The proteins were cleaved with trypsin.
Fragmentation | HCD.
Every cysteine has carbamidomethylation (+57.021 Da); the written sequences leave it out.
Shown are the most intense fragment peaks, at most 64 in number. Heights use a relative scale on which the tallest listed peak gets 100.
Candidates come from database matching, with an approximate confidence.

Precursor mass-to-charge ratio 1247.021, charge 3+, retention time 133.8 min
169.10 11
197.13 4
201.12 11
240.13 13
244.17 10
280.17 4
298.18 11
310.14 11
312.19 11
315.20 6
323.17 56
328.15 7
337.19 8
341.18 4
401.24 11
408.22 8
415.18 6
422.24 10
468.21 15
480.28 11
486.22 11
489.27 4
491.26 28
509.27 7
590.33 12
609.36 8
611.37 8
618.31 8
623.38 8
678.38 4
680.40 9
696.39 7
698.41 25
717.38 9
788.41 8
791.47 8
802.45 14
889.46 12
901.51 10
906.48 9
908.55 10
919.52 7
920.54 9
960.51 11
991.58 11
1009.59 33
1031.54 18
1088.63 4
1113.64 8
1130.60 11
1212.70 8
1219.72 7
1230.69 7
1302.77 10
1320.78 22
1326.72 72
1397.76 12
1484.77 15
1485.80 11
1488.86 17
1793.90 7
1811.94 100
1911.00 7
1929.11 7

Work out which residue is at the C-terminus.
Lysine, i.e. K.

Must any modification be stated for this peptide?
No reportable modification.

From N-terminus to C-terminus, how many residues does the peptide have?
Length: 39 residues.

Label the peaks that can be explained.
y2 +PK at 244.17 | y3 +A at 315.20 | y5 +SS at 489.27 | y6 +E at 618.31 | y7 +V at 717.38 | y8 +A at 788.41 | y9 +T at 889.46 | y10 +A at 960.51 | y11 +A at 1031.54 | y12 +V at 1130.60 | y14 +PV at 1326.72 | y15 +A at 1397.76 | y16 +S at 1484.77 | y19 +PTE at 1811.94 | y19++ at 906.48 | y20 +V at 1911.00 | b2 +TV at 201.12 | b4 +IS at 401.24 | b6 +PL at 611.37 | b7 +S at 698.41 | b9 +PL at 908.55 | b10 +T at 1009.59 | b12 +PL at 1219.72 | b13 +T at 1320.78 | b15 +PA at 1488.86 | y3-NH3 at 298.18 | y19-H2O at 1793.90 | b5-H2O at 480.28 | b7-H2O at 680.40 | b10-H2O at 991.58 | b11-H2O at 1088.63 | b13-H2O at 1302.77 | internal-PA at 169.10 | internal-VP at 197.13 | internal-APA at 240.13 | internal-PTE-H2O at 310.14 | internal-PLT at 312.19 | internal-PTE at 328.15 | internal-PAPA at 337.19 | internal-PAAT at 341.18 | internal-PAPAA at 408.22 | internal-PTES at 415.18 | internal-PTESA at 486.22 | internal-PAPAAT at 509.27 | internal-PLSPLT at 609.36 | internal-PLTPLT at 623.38

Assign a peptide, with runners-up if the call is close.
1. TVISPLSPLTPLTPAPAATVPTESAPVVAATAVESSAPK | very strong, 99%

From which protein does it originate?
Uncharacterized protein (Bd1937, Q6MLR9, Bdellovibrio bacteriovorus), residues 305 to 343.

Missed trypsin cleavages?
No missed sites.

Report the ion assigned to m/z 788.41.
What appears at m/z 788.41 is y8, namely the last 8 residues (AVESSAPK), charge 1+.